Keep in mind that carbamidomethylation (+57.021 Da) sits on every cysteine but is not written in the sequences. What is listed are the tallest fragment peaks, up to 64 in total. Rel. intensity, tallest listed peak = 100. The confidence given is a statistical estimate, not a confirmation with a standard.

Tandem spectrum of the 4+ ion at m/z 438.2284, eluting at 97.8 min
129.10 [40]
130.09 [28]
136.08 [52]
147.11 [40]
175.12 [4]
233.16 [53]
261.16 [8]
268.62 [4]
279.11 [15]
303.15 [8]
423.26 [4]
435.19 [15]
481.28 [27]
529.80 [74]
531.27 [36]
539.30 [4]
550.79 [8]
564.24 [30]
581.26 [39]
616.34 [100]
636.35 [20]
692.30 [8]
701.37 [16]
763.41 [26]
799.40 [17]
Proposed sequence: YRDEQPPRVADYIK - 90%
Modified residues: none
Calculated monoisotopic mass: 1748.8846 Da
Matched intensity: 51%
Bonds covered: 6 of 13
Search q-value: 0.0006
Protein: Diaminopimelate decarboxylase (lysA-II, Q88CF4)
Measured neutral mass: 1748.884 Da
Fragment assignments:
129.10 [40] y1-H2O
130.09 [28] y1-NH3
136.08 [52] immonium Y
147.11 [40] y1
175.12 [4] unknown
233.16 [53] unknown
261.16 [8] unknown
268.62 [4] unknown
279.11 [15] unknown
303.15 [8] b2-NH3
423.26 [4] y3
435.19 [15] b3
481.28 [27] y8++
529.80 [74] y9++
531.27 [36] unknown
539.30 [4] unknown
550.79 [8] unknown
564.24 [30] b4
581.26 [39] unknown
616.34 [100] unknown
636.35 [20] PPRVAD internal
692.30 [8] b5
701.37 [16] unknown
763.41 [26] unknown
799.40 [17] unknown

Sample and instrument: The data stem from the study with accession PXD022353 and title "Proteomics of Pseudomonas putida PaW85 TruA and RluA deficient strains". The analysed material came from Pseudomonas putida KT2440. The proteins were cleaved with trypsin. The spectra were recorded on LTQ Orbitrap XL.